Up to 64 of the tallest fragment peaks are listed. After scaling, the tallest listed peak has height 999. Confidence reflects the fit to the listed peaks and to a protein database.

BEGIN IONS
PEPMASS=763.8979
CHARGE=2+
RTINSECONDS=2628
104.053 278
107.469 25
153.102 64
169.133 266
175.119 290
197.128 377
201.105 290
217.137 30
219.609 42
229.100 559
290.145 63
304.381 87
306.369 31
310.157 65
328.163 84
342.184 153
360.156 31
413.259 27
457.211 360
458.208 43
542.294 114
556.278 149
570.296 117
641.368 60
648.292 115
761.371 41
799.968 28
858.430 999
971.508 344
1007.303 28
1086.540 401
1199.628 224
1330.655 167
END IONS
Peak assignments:
y(1) +R 175.119
y(2) +D 290.145
y(6) 648.292
y(7) +L 761.371
y(8) +P 858.430
y(9) +L 971.508
y(10) +D 1086.540
y(11) +I 1199.628
y(12) +M 1330.655
b(2) +VP 197.128
b(5) +MID 556.278
b(3)-H2O 310.157
a(2) 169.133
PM-CO internal 201.105
PM internal 229.100
PMI internal 342.184
MID internal 360.156
PMID internal 457.211
PMIDL internal 570.296
immonium M 104.053
Suggested sequence: VPMIDLPLGATEDR - confident
Share of listed intensity explained: 89% | Order not shown by the fragments: V1-P2, G9-E12

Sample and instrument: The sample comes from Prorocentrum donghaiense. Conditions of this sample: material: cells (field phytoplankton); setting: coastal sea, dinoflagellate bloom area; extract: tryptic peptides, high-pH reversed-phase fraction. Protease for the digest: trypsin. Data were collected with HCD fragmentation on Q Exactive HF.